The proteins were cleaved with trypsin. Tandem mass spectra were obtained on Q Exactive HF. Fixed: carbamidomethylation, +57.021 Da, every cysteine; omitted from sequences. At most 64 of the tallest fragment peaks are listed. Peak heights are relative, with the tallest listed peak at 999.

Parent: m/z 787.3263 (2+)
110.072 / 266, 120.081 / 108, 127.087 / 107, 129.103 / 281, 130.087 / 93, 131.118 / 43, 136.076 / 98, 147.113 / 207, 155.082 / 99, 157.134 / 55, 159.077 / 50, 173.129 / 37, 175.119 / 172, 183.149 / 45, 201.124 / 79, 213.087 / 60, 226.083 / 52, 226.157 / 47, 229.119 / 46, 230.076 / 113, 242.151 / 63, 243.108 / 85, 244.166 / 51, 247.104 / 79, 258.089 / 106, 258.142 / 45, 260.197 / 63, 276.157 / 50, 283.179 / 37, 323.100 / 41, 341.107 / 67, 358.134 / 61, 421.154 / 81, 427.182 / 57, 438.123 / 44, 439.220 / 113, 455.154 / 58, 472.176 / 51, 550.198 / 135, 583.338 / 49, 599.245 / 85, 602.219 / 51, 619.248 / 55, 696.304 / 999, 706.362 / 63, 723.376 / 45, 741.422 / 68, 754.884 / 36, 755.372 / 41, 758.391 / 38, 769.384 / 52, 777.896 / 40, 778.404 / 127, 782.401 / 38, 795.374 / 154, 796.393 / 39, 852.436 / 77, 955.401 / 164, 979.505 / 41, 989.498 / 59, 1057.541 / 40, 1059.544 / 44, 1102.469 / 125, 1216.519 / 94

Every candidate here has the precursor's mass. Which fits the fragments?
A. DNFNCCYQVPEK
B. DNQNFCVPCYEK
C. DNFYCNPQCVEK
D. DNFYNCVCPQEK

(B)
b and y ions matched: 4 for A, 13 for B, 4 for C and 4 for D.

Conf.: firm
Fragment matches:
ion	m/z
y1	147.113
y2	276.157
y3	439.220
y4	599.245
y5	696.304
y6	795.374
y7	955.401
y8	1102.469
y9	1216.519
b2	230.076
b3	358.134
b4	472.176
b5	619.248
y1-H2O	129.103
y1-NH3	130.087
y2-H2O	258.142
b3-NH3	341.107
b4-NH3	455.154
b5-NH3	602.219
int(NQ)	243.108
int(PC)	258.089
int(PCY)	421.154
int(PCYE)	550.198
immonium F	120.081
immonium Y	136.076